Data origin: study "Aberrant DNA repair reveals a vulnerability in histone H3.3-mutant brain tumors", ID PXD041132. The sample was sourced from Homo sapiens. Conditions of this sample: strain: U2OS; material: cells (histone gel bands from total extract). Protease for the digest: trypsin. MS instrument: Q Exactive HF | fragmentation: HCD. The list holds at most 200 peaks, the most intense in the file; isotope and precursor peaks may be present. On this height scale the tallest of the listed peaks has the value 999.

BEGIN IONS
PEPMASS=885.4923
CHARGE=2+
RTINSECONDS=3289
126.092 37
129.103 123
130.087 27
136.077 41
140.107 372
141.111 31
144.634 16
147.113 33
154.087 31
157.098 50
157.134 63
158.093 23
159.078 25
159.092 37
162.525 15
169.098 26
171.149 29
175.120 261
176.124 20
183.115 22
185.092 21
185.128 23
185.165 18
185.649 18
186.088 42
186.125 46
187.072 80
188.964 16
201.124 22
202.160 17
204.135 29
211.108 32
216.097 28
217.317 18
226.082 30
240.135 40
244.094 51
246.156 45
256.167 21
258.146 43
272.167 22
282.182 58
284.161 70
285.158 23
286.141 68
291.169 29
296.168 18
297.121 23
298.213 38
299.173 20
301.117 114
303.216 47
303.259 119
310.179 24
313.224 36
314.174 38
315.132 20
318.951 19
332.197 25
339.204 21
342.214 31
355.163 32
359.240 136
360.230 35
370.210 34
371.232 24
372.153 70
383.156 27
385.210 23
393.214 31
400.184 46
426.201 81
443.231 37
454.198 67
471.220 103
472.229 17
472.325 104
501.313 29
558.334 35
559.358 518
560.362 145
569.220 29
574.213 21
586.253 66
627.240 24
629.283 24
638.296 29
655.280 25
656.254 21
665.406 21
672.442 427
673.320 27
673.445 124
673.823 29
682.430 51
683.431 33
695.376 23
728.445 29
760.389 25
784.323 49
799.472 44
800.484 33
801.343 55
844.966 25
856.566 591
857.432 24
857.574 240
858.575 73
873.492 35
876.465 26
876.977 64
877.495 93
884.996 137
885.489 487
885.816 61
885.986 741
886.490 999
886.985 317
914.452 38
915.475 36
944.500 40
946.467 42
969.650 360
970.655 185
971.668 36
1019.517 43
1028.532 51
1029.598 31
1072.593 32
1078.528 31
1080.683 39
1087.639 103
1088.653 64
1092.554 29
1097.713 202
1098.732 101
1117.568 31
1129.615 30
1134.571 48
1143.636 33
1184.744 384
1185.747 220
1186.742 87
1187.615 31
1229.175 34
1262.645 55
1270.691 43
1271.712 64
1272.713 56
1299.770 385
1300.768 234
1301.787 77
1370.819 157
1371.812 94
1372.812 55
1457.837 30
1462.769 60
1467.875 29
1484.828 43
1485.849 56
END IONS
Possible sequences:
#1 VGENADSQIK(prop)LSIK(prop)R: 90%
Modifications: propionylation on K10 and propionylation on K14
Calculated monoisotopic mass: 1768.9683 Da
Intensity explained: 68%
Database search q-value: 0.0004
Protein: Histone H1.0 (H1-0, P07305)
Residues: 60-74
Organism: Homo sapiens
Precursor neutral mass: 1768.970 Da
Order not fixed by the main ion series: V1-G2
Labelled peaks: 129.10 [a2]; 157.10 [b2]; 158.09 [y1-17]; 159.08 [internal GE-28]; 175.12 [y1]; 176.12 [y1 iso1]; 183.12 [internal LS-18]; 186.09 [internal NA]; 187.07 [internal GE]; 201.12 [internal LS]; 216.10 [internal SQ]; 226.08 [internal EN-18]; 244.09 [internal EN]; 258.15 [a3]; 286.14 [b3]; 297.12 [internal ENA-18]; 298.21 [internal IK(prop)]; 301.12 [internal GEN]; 315.13 [internal ENA]; 342.21 [y2-17]; 359.24 [y2]; 372.15 [internal GENA]; 383.16 [b4-17]; 400.18 [b4]; 454.20 [b5-17]; 471.22 [b5]; 472.33 [y3]; 559.36 [y4]; 560.36 [y4 iso1]; 569.22 [b6-17]; 586.25 [b6]; 655.28 [b7-18]; 656.25 [b7-17]; 672.44 [y5]; 673.45 [y5 iso1]; 784.32 [b8-17]; 801.34 [b8]; 856.57 [y6]; 857.57 [y6 iso1]; 858.58 [y6 iso2]; 876.98 [precursor-17(2+)]; 885.49 [precursor(2+)]; 885.99 [precursor(2+) iso1]; 886.49 [precursor(2+) iso2]; 886.99 [precursor(2+) iso3]; 969.65 [y7]; 970.66 [y7 iso1]; 1080.68 [y8-17]; 1097.71 [y8]; 1184.74 [y9]; 1185.75 [y9 iso1]; 1186.74 [y9 iso2]; 1299.77 [y10]; 1300.77 [y10 iso1]; 1370.82 [y11]; 1371.81 [y11 iso1]; 1372.81 [y11 iso2]